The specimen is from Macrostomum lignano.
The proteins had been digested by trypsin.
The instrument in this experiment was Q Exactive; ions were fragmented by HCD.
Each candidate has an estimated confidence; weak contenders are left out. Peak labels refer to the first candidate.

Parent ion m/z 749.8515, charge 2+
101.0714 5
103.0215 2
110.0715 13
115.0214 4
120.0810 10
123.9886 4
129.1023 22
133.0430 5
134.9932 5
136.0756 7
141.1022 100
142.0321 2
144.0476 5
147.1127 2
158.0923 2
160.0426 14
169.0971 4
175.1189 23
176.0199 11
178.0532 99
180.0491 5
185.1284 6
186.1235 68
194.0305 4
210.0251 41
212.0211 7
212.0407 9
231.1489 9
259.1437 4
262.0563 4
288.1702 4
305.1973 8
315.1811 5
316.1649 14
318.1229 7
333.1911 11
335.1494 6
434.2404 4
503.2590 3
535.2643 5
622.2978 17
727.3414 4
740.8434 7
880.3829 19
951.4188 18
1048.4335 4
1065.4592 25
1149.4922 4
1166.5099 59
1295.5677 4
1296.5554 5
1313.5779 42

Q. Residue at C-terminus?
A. R, that is, arginine.

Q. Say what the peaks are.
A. F immonium at 120.0810, C(cam) immonium at 133.0430, y1-NH3 at 158.0923, y1 at 175.1189, b1 at 186.1235, a2 at 305.1973, b2-H2O at 315.1811, b2-NH3 at 316.1649, y2-NH3 at 318.1229, b2 at 333.1911, y2 at 335.1494, b3 at 434.2404, y4 at 535.2643, y5 at 622.2978, prec-H2O++ at 740.8434, y7 at 880.3829, y8 at 951.4188, y9-NH3 at 1048.4335, y9 at 1065.4592, y10-NH3 at 1149.4922, y10 at 1166.5099, y11-H2O at 1295.5677, y11-NH3 at 1296.5554, y11 at 1313.5779

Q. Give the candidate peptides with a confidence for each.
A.
1. (+57.02)-KFTNAEESSIC(+57.02)R (confidence 0.90)

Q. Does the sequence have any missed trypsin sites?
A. 1 (after K1).

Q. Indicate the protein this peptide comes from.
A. VWFD domain-containing protein (A0A1I8H5S9), residues 2191 to 2202 (not unique: other genes encoding it, 3).

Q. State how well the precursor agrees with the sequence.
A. Calculation gives m/z 749.8514, hence an error of +0.2 ppm.